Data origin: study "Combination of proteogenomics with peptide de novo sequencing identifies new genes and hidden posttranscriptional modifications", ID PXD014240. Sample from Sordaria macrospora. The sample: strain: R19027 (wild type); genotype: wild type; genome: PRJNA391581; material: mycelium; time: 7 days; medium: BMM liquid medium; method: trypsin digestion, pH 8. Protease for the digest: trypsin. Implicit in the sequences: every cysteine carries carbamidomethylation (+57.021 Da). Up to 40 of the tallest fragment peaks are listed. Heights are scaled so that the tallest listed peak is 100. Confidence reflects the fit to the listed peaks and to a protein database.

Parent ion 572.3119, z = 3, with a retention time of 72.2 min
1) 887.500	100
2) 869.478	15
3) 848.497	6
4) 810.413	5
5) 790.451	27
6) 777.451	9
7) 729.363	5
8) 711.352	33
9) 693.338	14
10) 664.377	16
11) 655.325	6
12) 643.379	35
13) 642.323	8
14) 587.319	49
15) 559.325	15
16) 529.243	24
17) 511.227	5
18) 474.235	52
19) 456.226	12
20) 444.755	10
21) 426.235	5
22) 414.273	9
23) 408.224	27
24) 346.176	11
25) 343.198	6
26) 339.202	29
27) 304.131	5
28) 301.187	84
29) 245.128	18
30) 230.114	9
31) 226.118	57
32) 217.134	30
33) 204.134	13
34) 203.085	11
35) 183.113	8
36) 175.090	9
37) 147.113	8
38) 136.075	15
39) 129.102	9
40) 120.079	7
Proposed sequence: MATPQLSVPFTQIPGK
Match probability: 99%
Modified residues: none
Formula: C78H127N19O22S
Monoisotopic mass: 1713.9124 Da
Precursor error: +0.9 ppm
Intensity explained: 83%
Protein's organism: Sordaria macrospora
Residues the ladder does not order: M1-A2, P4-Q5, T11-Q12
Labelled peaks: 887.500 -> y8+, 301.187 -> y3+, 226.118 -> internal PQ, 474.235 -> internal PFTQ, 587.319 -> internal PFTQI, 643.379 -> y6+, 711.352 -> b7-H2O+, 217.134 -> internal PF-CO, 339.202 -> internal PQL, 790.451 -> y7+, 529.243 -> b5+, 245.128 -> internal PF, 869.478 -> y8-H2O+, 204.134 -> y2+, 203.085 -> b2+, 346.176 -> internal PFT, 414.273 -> y4+, 230.114 -> internal TQ, 175.090 -> a2+, 129.102 -> y1-H2O+, 147.113 -> y1+, 642.323 -> b6+, 120.079 -> immonium F, 343.198 -> internal TQI, 304.131 -> b3+, 729.363 -> b7+, 810.413 -> b8-H2O+, 426.235 -> internal PQLS, 511.227 -> b5-H2O+